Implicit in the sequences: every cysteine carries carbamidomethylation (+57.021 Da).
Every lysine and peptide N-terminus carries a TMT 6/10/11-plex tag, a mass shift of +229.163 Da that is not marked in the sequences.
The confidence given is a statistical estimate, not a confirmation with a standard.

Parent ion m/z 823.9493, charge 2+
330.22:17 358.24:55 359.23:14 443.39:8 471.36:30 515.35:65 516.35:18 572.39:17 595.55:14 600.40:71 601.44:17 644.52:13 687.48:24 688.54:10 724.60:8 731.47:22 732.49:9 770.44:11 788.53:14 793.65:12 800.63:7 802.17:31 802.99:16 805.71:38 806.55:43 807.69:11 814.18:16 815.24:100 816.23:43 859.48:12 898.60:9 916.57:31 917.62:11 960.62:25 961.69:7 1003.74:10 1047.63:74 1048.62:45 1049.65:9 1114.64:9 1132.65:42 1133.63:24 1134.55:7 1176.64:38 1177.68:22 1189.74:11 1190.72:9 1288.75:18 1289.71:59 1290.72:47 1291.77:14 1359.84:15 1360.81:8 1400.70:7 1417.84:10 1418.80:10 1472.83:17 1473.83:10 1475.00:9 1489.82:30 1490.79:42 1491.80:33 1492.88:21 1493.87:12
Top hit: QLESTQSEGVALR
Match confidence: almost certain
Modifications: only the fixed ones
Molecular formula: C66[13C]4H120N19[15N]O25
Error: +0.1 ppm
Intensity explained: 69%
Cleavages seen: 12 of 12
Precursor neutral mass: 1645.884 Da
Residues whose order the peaks leave open: none
Ion assignments: y5+ 515.35 | y6+ 644.52 | y7+ 731.47 | y8+ 859.48 | y9+ 960.62 | y10+ 1047.63 | y11+ 1176.64 | y12+ 1289.71 | b1+ 358.24 | b2+ 471.36 | b3+ 600.40 | b4+ 687.48 | b5+ 788.53 | b6+ 916.57 | b8+ 1132.65 | b9+ 1189.74 | b10+ 1288.75 | b11+ 1359.84 | b12+ 1472.83 | b5-H2O+ 770.44 | b6-H2O+ 898.60 | b8-H2O+ 1114.64 | a1+ 330.22 | a2+ 443.39 | a3+ 572.39 | parent-H2O++ 815.24 | y5+ 13C 516.35 | b3+ 13C 601.44 | b4+ 13C 688.54 | y7+ 13C 732.49 | b6+ 13C 917.62 | y9+ 13C 961.69 | y10+ 13C 1048.62 | b8+ 13C 1133.63 | y11+ 13C 1177.68 | b9+ 13C 1190.72 | y12+ 13C 1290.72 | b11+ 13C 1360.81 | b12+ 13C 1473.83

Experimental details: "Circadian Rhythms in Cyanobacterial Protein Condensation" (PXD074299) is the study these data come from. Source species: Synechococcus elongatus PCC 7942 = FACHB-805. The proteins had been digested by trypsin. Mass spectrometer Orbitrap Fusion Lumos, fragmentation CID. Fragment tolerance: 0.5 m/z.